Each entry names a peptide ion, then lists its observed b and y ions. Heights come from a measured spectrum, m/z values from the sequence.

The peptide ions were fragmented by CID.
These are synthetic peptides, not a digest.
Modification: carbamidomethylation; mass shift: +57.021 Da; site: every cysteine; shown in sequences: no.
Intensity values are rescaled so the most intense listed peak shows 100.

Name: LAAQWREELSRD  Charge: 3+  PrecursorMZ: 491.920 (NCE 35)
185.128  10 [b2], 256.166  2 [b3], 290.146  1 [y2], 363.706  4 [b6²⁺], 377.178  4 [y3], 384.224  3 [b4]
428.227  4 [b7²⁺], 452.728  9 [y7²⁺], 545.767  20 [y8²⁺], 549.291  1 [b9²⁺], 570.303  1 [b5], 609.797  28 [y9²⁺]
619.305  2 [y5], 645.315  100 [y10²⁺], 670.857  13 [b11²⁺], 680.834  51 [y11²⁺], 748.347  2 [y6]

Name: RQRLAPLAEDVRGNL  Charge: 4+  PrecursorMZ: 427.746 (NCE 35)
303.166  3 [y3], 337.185  2 [y6²⁺], 345.873  5 [b9³⁺], 384.216  3 [b10³⁺], 401.706  3 [y7²⁺], 417.239  3 [b11³⁺]
418.267  7 [b7²⁺], 453.785  15 [b8²⁺], 459.267  3 [y4], 469.272  11 [b12³⁺], 518.307  6 [b9²⁺], 526.294  100 [b14³⁺]
558.336  2 [y5], 575.820  7 [b10²⁺], 673.363  4 [y6]

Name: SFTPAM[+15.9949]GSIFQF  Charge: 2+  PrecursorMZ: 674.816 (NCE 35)
235.108  9 [b2], 294.145  16 [y2], 336.155  48 [b3], 433.208  3 [b4], 441.213  30 [y3], 504.245  19 [b5]
554.297  23 [y4], 641.329  7 [y5], 651.281  37 [b6], 698.351  27 [y6], 708.302  6 [b7], 795.334  25 [b8]
845.386  27 [y7], 908.418  36 [b9], 916.423  2 [y8], 1013.476  100 [y9], 1055.487  24 [b10], 1114.524  2 [y10]
1183.545  29 [b11]

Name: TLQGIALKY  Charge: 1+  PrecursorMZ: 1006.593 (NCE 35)
310.176  19 [y2], 343.198  13 [b3], 400.219  13 [b4], 423.260  17 [y3], 494.297  56 [y4], 513.303  22 [b5]
584.340  85 [b6], 607.381  13 [y5], 664.403  43 [y6], 697.424  100 [b7], 792.461  30 [y7], 825.519  37 [b8]
905.545  4 [y8]

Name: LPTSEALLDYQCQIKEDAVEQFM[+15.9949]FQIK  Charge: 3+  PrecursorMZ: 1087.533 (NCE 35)
388.255  4 [y3], 399.224  3 [b4], 415.217  4 [y6²⁺], 528.266  7 [b5], 535.324  12 [y4], 543.768  3 [y8²⁺]
599.304  17 [b6], 628.821  2 [y10²⁺], 682.359  12 [y5], 712.388  28 [b7], 750.856  1 [y12²⁺], 814.903  34 [y13²⁺]
825.472  17 [b8], 829.428  23 [y6], 871.445  10 [y14²⁺], 880.948  2 [b15²⁺], 935.474  4 [y15²⁺], 940.499  29 [b9]
945.469  12 [b16²⁺], 957.486  25 [y7], 1002.983  27 [b17²⁺], 1015.490  22 [y16²⁺], 1038.501  23 [b18²⁺], 1079.519  2 [y17²⁺]
1103.562  5 [b10], 1152.557  13 [b20²⁺], 1161.051  62 [y18²⁺], 1185.597  22 [y9], 1216.586  20 [b21²⁺], 1218.564  100 [y19²⁺]
1231.620  11 [b11], 1256.634  15 [y10], 1275.106  92 [y20²⁺], 1290.120  4 [b22²⁺], 1331.648  57 [y21²⁺], 1363.638  13 [b23²⁺]
1367.167  58 [y22²⁺], 1371.661  13 [y11], 1391.651  6 [b12], 1431.688  15 [y23²⁺], 1437.172  4 [b24²⁺], 1475.204  23 [y24²⁺]
1500.704  23 [y12], 1519.710  9 [b13], 1525.728  31 [y25²⁺], 1557.744  24 [b26²⁺], 1574.254  2 [y26²⁺], 1628.799  6 [y13]
1632.794  15 [b14], 1741.883  2 [y14]

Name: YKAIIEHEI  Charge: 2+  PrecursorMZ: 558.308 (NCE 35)
261.145  1 [y2], 292.166  36 [b2], 363.203  15 [b3], 398.203  12 [y3], 428.240  6 [b7²⁺], 476.287  28 [b4]
492.761  71 [b8²⁺], 527.246  24 [y4], 589.371  12 [b5], 640.330  38 [y5], 718.413  7 [b6], 753.414  27 [y6]
824.451  100 [y7], 855.472  12 [b7], 952.546  1 [y8], 984.515  7 [b8]

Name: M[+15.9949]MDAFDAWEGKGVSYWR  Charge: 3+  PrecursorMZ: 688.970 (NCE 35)
279.083  5 [b2], 355.685  1 [y5²⁺], 394.110  6 [b3], 448.243  2 [y7²⁺], 465.147  5 [b4], 476.754  7 [y8²⁺]
524.262  3 [y3], 541.275  4 [y9²⁺], 611.294  9 [y4], 612.216  7 [b5], 634.315  9 [y10²⁺], 649.763  3 [b11²⁺]
669.833  31 [y11²⁺], 678.273  4 [b12²⁺], 710.362  3 [y5], 727.243  18 [b6], 767.383  8 [y6], 798.280  2 [b7]
800.881  30 [y13²⁺], 836.399  34 [y14²⁺], 852.855  1 [b15²⁺], 893.913  100 [y15²⁺], 895.478  33 [y7], 945.895  8 [b16²⁺]
952.500  2 [y8], 959.433  10 [y16²⁺], 984.359  2 [b8]

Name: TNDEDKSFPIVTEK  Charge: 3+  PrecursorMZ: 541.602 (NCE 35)
216.098  7 [b2], 331.125  3 [b3], 343.708  100 [y6²⁺], 377.203  4 [y3], 417.242  7 [y7²⁺], 460.167  30 [b4]
469.199  14 [b8²⁺], 476.271  17 [y4], 517.725  8 [b9²⁺], 524.805  3 [y9²⁺], 574.267  4 [b10²⁺], 575.194  3 [b5]
582.319  6 [y10²⁺], 589.356  12 [y5], 623.801  1 [b11²⁺], 646.840  10 [y11²⁺], 686.408  90 [y6], 703.289  4 [b6]
704.354  89 [y12²⁺], 761.375  10 [y13²⁺], 790.321  5 [b7], 833.477  2 [y7], 920.509  9 [y8], 937.390  28 [b8]